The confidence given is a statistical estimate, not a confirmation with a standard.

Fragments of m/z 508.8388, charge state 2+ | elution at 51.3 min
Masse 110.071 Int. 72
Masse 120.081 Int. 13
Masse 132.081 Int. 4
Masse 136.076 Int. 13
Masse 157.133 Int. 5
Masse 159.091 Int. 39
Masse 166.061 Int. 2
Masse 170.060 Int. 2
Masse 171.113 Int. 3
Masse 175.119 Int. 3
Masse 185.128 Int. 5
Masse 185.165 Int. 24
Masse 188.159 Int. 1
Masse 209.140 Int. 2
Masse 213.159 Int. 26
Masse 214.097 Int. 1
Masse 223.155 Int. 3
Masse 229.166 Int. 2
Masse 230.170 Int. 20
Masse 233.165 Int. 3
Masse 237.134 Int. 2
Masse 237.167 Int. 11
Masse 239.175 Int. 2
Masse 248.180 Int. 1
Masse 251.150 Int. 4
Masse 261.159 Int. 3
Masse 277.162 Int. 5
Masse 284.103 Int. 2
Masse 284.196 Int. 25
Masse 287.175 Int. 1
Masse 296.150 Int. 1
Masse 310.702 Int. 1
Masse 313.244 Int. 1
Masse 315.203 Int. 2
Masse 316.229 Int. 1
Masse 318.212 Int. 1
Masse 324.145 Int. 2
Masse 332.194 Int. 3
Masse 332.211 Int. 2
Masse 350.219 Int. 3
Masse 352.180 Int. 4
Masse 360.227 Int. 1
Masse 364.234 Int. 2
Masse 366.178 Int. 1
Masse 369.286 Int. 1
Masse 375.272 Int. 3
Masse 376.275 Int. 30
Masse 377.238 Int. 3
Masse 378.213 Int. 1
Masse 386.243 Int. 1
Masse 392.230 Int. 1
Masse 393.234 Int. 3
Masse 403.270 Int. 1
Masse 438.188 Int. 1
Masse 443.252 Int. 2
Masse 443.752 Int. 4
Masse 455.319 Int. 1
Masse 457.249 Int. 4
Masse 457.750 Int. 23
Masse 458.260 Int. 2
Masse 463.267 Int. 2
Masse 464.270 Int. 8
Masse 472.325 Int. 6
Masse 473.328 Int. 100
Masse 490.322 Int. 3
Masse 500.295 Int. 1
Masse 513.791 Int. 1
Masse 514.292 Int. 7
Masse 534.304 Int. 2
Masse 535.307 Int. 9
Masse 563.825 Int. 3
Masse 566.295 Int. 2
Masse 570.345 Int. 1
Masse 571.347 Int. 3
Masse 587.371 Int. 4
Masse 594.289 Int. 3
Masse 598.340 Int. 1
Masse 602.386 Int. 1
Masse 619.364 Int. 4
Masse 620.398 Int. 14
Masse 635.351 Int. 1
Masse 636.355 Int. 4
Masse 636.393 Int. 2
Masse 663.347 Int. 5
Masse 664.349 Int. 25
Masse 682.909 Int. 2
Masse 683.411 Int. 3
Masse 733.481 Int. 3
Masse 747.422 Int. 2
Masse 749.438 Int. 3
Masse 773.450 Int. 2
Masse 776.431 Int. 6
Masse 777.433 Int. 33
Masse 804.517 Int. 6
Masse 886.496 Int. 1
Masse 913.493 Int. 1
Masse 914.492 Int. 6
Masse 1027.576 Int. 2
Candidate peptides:
* IVALFPK(tmt) [98%]
Precursor mass error: -0.2 ppm | Intensity explained: 39% | Protein match: Glycogen phosphorylase, liver form (Pygl, Q9ET01) | Taxon: Mus musculus | Precursor neutral mass: 1015.663 Da
Assignments:
ion	m/z
y1+	376.275
y2+	473.328
y3+	620.398
y4+	733.481
y5+	804.517
b2+	213.159
b3+	284.196
y2-H2O+	455.319
y3-H2O+	602.386
a2+	185.165
internal ALF	332.194
immonium F	120.081
tag ion	230.170

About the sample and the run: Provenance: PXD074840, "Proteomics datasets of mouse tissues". The sample comes from Mus musculus. Sample details: strain: C57BL/6N; sex: male and female mixed in TMT set. Proteins were cut into peptides with trypsin. Instrument and fragmentation method: Orbitrap Exploris 240, HCD.